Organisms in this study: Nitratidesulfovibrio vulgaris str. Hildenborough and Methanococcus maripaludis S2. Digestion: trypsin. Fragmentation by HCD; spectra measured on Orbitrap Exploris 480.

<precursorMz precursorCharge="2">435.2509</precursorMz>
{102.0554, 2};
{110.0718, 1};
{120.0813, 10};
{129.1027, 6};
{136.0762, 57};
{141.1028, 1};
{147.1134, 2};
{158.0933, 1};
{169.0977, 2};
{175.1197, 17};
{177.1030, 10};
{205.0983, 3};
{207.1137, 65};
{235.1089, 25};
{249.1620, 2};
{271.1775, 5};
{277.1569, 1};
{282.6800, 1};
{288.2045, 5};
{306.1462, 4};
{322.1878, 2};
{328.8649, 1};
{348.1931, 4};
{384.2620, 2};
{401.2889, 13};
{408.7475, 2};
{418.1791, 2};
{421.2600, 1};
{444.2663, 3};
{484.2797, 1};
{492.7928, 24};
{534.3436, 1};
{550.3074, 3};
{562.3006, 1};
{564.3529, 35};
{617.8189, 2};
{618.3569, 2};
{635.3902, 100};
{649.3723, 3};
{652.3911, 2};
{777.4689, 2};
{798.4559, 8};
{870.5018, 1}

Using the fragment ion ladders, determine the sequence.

With m/z 435.2509 and charge 2+, the precursor has a neutral mass of 868.487 Da.

From a start of water plus a proton (19.018), the y ions read from the C-terminal end:
y1 175.1197: +156.1019 = R
y2 288.2045: +113.0848 = L/I
y3 401.2889: +113.0844 = L/I
y4 564.3529: +163.0640 = Y
y5 635.3902: +71.0373 = A
y6 798.4559: +163.0657 = Y
Remainder from the last y ion to MH+: 71.04 = A

The b ladder begins at 1.007 (a proton) and is read from the N-terminus:
b2 235.1089: +234.1016 = a gap that fits A + Y, or F + S, or H + P (order open)
b3 306.1462: +71.0373 = A

The matched peptide reads AYAYILR and has a calculated mass of 868.481 Da. Caveat: nothing in these steps tells L from I.

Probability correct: 0.99
Peak identities: 175.12 [y1]; 288.20 [y2]; 401.29 [y3]; 564.35 [y4]; 282.68 [y4++]; 635.39 [y5]; 798.46 [y6]; 235.11 [b2]; 306.15 [b3]; 158.09 [y1-NH3]; 271.18 [y2-NH3]; 384.26 [y3-NH3]; 207.11 [a2]; 249.16 [internal-YI-CO]; 277.16 [internal-YI]; 348.19 [internal-AYI]; 136.08 [Imm-Y]
Apparently also in the isolation window: VKSAVEGASMKDLVFR/4 at m/z 434.99, with 322.19 [y2]; 421.26 [y3]; 534.34 [y4]; 649.37 [y5]; 777.47 [y6]